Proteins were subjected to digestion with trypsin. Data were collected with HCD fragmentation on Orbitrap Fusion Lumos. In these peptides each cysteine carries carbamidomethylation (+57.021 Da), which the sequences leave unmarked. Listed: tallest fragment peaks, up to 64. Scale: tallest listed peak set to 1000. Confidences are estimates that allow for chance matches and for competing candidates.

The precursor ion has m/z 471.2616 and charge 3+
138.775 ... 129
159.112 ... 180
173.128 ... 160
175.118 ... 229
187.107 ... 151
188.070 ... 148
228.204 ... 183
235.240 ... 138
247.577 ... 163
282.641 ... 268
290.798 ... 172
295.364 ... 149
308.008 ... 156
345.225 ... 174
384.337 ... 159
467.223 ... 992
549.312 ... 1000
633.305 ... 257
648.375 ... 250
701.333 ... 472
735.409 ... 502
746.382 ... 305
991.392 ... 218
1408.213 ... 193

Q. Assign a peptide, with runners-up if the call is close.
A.
- HTDLPISVGFGIR [very strong, 99%]

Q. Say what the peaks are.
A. 159.112 (SV-CO internal), 175.118 (y1), 187.107 (SV internal), 282.641 (b5++), 345.225 (y3), 467.223 (b4), 549.312 (y5), 648.375 (y6), 735.409 (y7), 746.382 (b7-H2O)

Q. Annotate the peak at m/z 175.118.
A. m/z: 175.118 | Ion: y1 | Description: the last residue (R), charge 1+

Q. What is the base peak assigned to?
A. m/z 549.312, ion y5, the last 5 residues (GFGIR), charge 1+.